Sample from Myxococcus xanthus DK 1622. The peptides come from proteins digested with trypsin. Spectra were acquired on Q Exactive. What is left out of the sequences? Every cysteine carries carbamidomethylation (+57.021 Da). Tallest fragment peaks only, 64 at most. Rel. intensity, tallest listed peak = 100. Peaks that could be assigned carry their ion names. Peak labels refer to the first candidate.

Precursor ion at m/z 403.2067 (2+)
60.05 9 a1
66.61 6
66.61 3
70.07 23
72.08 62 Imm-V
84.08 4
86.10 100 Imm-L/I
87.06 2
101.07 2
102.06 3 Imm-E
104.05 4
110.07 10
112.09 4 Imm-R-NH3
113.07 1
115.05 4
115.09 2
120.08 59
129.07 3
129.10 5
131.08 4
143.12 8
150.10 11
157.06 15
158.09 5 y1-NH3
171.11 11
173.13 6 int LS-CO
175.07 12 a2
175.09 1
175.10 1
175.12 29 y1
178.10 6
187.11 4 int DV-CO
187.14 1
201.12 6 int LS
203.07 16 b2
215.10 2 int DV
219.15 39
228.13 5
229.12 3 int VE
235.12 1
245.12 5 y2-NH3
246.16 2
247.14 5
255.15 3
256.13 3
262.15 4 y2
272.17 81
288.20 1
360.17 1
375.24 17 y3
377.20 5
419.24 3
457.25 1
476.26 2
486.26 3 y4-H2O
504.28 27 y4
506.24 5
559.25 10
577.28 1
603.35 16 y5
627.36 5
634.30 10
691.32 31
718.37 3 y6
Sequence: SDVELSR 0.99
Theoretical neutral mass: 804.3977 Da
Intensity explained: 46%
From protein: arsenite-transporting ATPase (MXAN_4294, Q1D4F4)
Protein's organism: Myxococcus xanthus
Neutral mass: 804.399 Da